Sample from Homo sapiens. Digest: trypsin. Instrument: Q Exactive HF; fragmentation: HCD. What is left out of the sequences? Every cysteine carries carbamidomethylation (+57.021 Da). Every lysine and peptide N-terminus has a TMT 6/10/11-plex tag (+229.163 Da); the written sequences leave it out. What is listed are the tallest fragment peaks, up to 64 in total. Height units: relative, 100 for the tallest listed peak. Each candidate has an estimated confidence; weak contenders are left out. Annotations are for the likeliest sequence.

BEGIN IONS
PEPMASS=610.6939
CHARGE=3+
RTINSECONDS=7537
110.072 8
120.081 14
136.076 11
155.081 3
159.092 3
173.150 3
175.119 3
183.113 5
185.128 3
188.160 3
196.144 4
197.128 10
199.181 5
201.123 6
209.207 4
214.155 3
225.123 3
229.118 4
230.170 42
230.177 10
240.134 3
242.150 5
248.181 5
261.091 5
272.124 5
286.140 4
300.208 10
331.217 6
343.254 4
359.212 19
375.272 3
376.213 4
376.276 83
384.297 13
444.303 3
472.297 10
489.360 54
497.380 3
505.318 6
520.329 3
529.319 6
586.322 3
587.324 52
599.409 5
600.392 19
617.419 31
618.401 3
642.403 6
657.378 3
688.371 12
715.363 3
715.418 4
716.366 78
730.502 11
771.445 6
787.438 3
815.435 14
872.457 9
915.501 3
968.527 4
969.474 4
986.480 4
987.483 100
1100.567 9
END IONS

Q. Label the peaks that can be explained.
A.
376.28 → y1 +K
489.36 → y2 +L
617.42 → y3 +Q
730.50 → y4 +L
359.21 → b1 +E
472.30 → b2 +I
587.32 → b3 +D
716.37 → b4 +E
815.44 → b5 +V
872.46 → b6 +G
987.48 → b7 +D
1100.57 → b8 +L
599.41 → y3-H2O
600.39 → y3-NH3
969.47 → b7-H2O
331.22 → a1
444.30 → a2
688.37 → a4
787.44 → a5
201.12 → internal ID-CO
214.16 → internal LQ-CO
229.12 → internal ID
242.15 → internal LQ
272.12 → internal VGD
286.14 → internal EVG
230.17 → whole tag

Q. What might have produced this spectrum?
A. EIDEVGDLLQLK
P(correct): 0.99
Lower-ranked matches: nothing close